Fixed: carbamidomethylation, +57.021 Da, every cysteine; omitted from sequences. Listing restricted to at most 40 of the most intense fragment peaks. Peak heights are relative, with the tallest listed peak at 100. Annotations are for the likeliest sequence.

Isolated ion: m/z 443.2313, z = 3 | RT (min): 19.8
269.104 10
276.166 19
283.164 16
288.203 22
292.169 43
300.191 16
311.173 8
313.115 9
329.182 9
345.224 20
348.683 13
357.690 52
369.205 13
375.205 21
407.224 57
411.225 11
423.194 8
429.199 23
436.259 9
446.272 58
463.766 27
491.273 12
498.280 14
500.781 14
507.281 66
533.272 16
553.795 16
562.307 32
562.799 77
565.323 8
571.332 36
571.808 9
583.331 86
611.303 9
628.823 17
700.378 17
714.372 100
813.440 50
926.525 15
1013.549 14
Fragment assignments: 345.224 y3 | 446.272 y4 | 583.331 y5 | 292.169 y5++ | 714.372 y6 | 357.690 y6++ | 813.440 y7 | 407.224 y7++ | 926.525 y8 | 463.766 y8++ | 1013.549 y9 | 507.281 y9++ | 628.823 y11++ | 565.323 y5-H2O | 283.164 y5-H2O++ | 348.683 y6-H2O++ | 498.280 y9-H2O++ | 562.307 y10-H2O++ | 562.799 y10-NH3++ | 269.104 internal MH | 300.191 internal SLV | 311.173 internal QSL-H2O | 329.182 internal QSL
ID: ADQSLVMHTLGR (0.99)
Elemental formula: C55H94N18O18S
Calculated monoisotopic mass: 1326.6714 Da
Share of listed intensity explained: 75%
Backbone bonds with an ion: 8 of 11
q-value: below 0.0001
Organism: Myxococcus xanthus
Measured neutral mass: 1326.672 Da

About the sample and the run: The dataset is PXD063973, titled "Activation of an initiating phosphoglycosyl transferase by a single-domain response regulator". Organism of origin: Myxococcus xanthus DK 1622. Sample details: strain: DK1622 background; material: cells. Digestion of the proteins employed trypsin. Precursors were fragmented using HCD; instrument: Orbitrap Exploris 480.